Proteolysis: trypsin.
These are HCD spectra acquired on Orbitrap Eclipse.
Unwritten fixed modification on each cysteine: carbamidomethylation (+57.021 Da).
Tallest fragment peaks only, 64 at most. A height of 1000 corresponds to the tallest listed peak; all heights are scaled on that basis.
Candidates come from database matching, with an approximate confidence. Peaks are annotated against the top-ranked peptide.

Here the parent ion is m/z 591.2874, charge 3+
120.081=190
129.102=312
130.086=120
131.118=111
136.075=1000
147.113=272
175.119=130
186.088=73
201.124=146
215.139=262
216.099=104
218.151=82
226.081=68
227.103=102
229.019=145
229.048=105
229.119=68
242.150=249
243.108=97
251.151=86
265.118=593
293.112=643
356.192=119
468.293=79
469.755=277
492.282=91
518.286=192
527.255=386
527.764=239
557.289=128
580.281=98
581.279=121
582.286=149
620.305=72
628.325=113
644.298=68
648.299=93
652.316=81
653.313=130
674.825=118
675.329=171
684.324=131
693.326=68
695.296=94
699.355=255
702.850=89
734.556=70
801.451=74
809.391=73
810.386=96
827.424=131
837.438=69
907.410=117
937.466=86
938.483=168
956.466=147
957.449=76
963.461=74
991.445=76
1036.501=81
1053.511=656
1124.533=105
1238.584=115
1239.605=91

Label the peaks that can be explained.
* 129.10 = y1-H2O
* 130.09 = y1-NH3
* 136.08 = imm Y
* 147.11 = y1
* 186.09 = internal-NA
* 201.12 = y2-NH3
* 218.15 = y2
* 227.10 = internal-PE
* 242.15 = internal-IQ
* 243.11 = internal-QN
* 251.15 = internal-HL
* 265.12 = a2
* 293.11 = b2
* 356.19 = internal-IQN
* 468.29 = y4
* 527.26 = y9^2+
* 620.31 = a5
* 628.33 = y5
* 648.30 = b5
* 674.83 = y12-H2O^2+
* 675.33 = y12-NH3^2+
* 699.36 = y6
* 810.39 = y7-NH3
* 827.42 = y7
* 956.47 = y8
* 1036.50 = y9-NH3
* 1053.51 = y9
* 1124.53 = y10
* 1238.58 = y11

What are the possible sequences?
YEIQNAPEQACHLAK
Match probability: 0.99

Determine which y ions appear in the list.
y1, y2, y4, y5, y6, y7, y8, y9, y10 and y11.